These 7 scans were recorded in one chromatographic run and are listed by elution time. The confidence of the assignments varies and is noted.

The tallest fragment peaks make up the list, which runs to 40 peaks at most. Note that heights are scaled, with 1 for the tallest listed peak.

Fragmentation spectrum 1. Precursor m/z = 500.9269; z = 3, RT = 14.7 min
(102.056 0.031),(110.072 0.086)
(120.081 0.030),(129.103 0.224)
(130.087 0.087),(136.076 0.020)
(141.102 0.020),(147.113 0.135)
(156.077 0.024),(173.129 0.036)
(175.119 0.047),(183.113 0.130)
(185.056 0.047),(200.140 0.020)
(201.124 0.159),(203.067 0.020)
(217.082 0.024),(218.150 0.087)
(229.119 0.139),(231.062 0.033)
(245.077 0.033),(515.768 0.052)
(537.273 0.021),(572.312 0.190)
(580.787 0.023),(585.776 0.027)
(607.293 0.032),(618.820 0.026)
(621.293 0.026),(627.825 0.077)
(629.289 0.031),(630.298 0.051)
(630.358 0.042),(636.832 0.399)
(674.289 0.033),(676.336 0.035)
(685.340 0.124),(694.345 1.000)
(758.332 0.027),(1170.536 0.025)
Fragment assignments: 147.11: y(1) +K | 218.15: y(2) +A | 630.36: y(7) | 515.77: y(10)(2+) +RDE | 572.31: y(11)(2+) +L | 636.83: y(12)(2+) +E | 694.35: y(13)(2+) +D | 229.12: b(2) +LD | 129.10: y(1)-H2O | 130.09: y(1)-NH3 | 200.14: y(2)-H2O | 627.83: y(12)-H2O(2+) | 685.34: y(13)-H2O(2+) | 201.12: a(2) | 217.08: DE-CO internal | 245.08: DE internal | 102.06: immonium E
Assignment: LDELRDEGKASS(-h2o)AK - very low, 35%; or LDELRDEGKAS(-h2o)SAK - very low, 35%; or LDELRD(-h2o)EGKASSAK - very low, 10%; or anything else - very low, 20%
These differ only in where the modification sits.
Protein match: Albumin (ALB, P02768)

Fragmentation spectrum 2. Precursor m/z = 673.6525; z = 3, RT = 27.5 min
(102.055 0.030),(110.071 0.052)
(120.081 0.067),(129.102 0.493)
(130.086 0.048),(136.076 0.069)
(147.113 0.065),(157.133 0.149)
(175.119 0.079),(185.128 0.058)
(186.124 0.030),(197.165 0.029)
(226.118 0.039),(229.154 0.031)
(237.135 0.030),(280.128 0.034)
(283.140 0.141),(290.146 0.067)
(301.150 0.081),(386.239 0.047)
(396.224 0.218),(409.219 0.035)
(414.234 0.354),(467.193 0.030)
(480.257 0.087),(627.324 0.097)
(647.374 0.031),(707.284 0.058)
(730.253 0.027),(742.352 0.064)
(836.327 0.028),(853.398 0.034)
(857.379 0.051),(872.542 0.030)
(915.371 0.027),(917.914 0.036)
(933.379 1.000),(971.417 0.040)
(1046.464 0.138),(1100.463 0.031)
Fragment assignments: 175.12: y(1) +R | 409.22: y(3) +SF | 480.26: y(4) +A | 627.32: y(5) +F | 742.35: y(6) +D | 857.38: y(7) +D | 971.42: y(8) +N | 1100.46: y(9) +E | 853.40: y(13)(2+) | 917.91: y(14)(2+) +E | 185.13: b(2) +AL | 157.13: a(2) | 102.06: immonium E | 120.08: immonium F | 136.08: immonium Y
Assignment: ALEK(cam)YKEENDDFASFR - very low, 35%; or ALEKYK(cam)EENDDFASFR - very low, 35%; or anything else - very low, 30%
These differ only in where the modification sits.

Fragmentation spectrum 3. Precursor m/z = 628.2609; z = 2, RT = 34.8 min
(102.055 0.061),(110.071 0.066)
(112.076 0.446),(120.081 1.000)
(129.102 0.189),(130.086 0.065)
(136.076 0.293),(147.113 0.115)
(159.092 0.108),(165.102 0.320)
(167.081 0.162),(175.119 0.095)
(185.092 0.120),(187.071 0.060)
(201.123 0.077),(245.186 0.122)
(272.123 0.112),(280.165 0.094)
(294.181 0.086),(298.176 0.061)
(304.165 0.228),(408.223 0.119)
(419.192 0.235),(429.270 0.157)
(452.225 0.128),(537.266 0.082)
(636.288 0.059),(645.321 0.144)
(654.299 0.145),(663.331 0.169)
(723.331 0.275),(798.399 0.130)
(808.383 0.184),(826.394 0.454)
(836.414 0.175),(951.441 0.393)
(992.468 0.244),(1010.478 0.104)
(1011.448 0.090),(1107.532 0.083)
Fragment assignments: 175.12: y(1) +R | 452.23: y(3) +YN | 654.30: y(4) +W(ox) | 1011.45: y(8) | 636.29: y(4)-H2O | 102.06: a(1) | 136.08: immonium Y | 159.09: immonium W
Assignment: EDGGGWW(ox)YNR - low, 40%; or anything else - low, 60%

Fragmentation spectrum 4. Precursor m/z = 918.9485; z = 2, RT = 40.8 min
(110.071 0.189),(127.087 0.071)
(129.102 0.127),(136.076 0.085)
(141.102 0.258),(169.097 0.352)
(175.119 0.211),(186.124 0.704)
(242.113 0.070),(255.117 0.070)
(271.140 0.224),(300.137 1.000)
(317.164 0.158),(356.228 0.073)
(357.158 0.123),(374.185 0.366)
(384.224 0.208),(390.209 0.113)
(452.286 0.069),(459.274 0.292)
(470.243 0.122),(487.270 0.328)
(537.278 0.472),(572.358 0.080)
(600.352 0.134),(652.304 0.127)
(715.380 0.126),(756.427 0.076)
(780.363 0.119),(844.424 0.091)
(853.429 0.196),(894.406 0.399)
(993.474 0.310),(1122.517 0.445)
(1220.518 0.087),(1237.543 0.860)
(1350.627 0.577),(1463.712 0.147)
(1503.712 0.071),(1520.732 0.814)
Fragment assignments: 175.12: y(1) +R | 390.21: y(3) +TN | 537.28: y(4) +F | 652.30: y(5) +D | 780.36: y(6) +Q | 894.41: y(7) +N | 993.47: y(8) +V | 1122.52: y(9) +E | 1237.54: y(10) +D | 1350.63: y(11) +I | 1463.71: y(12) +L | 1520.73: y(13) +G | 853.43: y(14)(2+) +K(cam) | 317.16: b(2) +MK(cam) | 374.19: b(3) +G | 487.27: b(4) +L | 600.35: b(5) +I | 715.38: b(6) +D | 844.42: b(7) +E | 1220.52: y(10)-NH3 | 1503.71: y(13)-NH3 | 300.14: b(2)-NH3 | 357.16: b(3)-NH3 | 470.24: b(4)-NH3 | 459.27: a(4) | 572.36: a(5) | 356.23: K(cam)GL internal
Assignment: MK(cam)GLIDEVNQDFTNR - moderate, 70%; or anything else - very low, 30%

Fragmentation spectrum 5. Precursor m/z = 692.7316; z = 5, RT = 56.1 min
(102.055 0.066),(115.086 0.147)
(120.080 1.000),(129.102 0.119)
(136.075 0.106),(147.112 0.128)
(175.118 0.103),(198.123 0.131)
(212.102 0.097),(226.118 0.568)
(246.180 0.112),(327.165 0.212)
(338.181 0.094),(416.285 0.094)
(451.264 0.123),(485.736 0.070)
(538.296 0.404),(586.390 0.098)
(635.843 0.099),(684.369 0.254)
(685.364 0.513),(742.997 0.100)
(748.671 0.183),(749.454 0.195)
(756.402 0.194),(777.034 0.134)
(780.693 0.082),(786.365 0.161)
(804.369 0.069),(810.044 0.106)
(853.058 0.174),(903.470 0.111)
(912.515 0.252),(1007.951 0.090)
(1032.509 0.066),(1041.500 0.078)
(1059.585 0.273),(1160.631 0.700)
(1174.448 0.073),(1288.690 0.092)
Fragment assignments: 175.12: y(1) +R | 338.18: y(2) +Y | 451.26: y(3) +L | 538.30: y(4) +S | 685.36: y(5) +F | 756.40: y(6) +A | 903.47: y(7) +F | 1032.51: y(8) +E | 1174.45: b(10) | 748.67: b(19)(3+) | 786.37: b(20)(3+) +L | 810.04: b(21)(3+) +A | 853.06: b(22)(3+) +E | 1007.95: b(17)-H2O(2+) | 212.10: PN internal | 102.06: immonium E | 120.08: immonium F | 136.08: immonium Y
Assignment: TDTSHHDQDHPTFNK(cam)ITPNLAEFAFSLYR - very low, 25%; or anything else - moderate, 75%

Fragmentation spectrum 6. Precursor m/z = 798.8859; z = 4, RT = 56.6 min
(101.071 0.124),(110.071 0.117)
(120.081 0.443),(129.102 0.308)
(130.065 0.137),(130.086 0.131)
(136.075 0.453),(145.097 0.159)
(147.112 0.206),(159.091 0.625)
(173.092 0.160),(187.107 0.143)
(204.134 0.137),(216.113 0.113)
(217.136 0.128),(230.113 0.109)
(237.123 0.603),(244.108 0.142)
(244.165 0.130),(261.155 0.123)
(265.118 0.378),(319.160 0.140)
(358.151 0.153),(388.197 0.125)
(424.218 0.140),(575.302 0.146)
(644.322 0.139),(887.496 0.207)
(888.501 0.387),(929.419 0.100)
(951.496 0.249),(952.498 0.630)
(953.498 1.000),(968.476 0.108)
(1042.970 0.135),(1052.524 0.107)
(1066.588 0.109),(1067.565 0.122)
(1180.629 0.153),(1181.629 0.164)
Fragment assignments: 147.11: y(1) +K | 575.30: y(5) | 1052.52: y(9) | 265.12: b(2) +TY | 129.10: y(1)-H2O | 130.09: y(1)-NH3 | 237.12: a(2) | 358.15: NWG internal | 120.08: immonium F | 136.08: immonium Y | 159.09: immonium W
Assignment: TYMLAFDVNDEK(cam)NWGLSVYADKPETTK - very low, 30%; or anything else - moderate, 70%

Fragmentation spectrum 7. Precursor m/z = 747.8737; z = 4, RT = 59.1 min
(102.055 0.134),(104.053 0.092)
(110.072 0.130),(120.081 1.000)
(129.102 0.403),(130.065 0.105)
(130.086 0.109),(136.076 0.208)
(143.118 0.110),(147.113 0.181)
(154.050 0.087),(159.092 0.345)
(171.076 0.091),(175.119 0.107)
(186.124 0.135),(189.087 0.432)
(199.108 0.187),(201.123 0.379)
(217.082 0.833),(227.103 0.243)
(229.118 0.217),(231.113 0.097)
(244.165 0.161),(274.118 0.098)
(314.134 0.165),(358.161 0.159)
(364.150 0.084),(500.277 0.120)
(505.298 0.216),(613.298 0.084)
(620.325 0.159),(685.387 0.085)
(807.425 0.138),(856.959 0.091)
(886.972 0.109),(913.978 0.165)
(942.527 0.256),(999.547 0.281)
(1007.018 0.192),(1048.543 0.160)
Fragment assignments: 147.11: y(1) +K | 505.30: y(5) | 999.55: y(9) | 500.28: y(9)(2+) | 685.39: y(12)(2+) +LKE | 807.43: y(14)(2+) +ED | 856.96: y(15)(2+) +V | 913.98: y(16)(2+) +N | 1007.02: y(17)(2+) +W | 217.08: b(2) +SE | 364.15: b(3) +F | 129.10: y(1)-H2O | 130.09: y(1)-NH3 | 159.09: y(3)-H2O(2+) | 189.09: a(2) | 199.11: PE-CO internal | 201.12: IS internal | 227.10: PE internal | 229.12: VE internal | 274.12: SW internal | 314.13: PES internal | 358.16: EDL internal | 613.30: PESWL internal | 102.06: immonium E | 120.08: immonium F
Assignment: SEFPESWLWNVEDLKEPPK(cm)NGISTK - very low, 35%; or anything else - moderate, 65%

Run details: The study's record names Homo sapiens and Mycobacterium tuberculosis H37Rv. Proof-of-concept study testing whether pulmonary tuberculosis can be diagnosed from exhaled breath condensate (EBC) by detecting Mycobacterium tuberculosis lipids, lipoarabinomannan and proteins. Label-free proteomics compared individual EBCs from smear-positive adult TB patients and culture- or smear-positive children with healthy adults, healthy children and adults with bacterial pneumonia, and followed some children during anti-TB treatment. EBC lyophilised; 35 µg protein in 5% SDS, TCEP/chloroacetamide, S-Trap trypsin digestion; nanoLC C18 50 cm, 60 min gradient, Q Exactive HF-X DDA top12 HCD; Mascot search against human and M. tuberculosis H37Rv. Enzyme: trypsin. The instrument in this experiment was Q Exactive HF-X.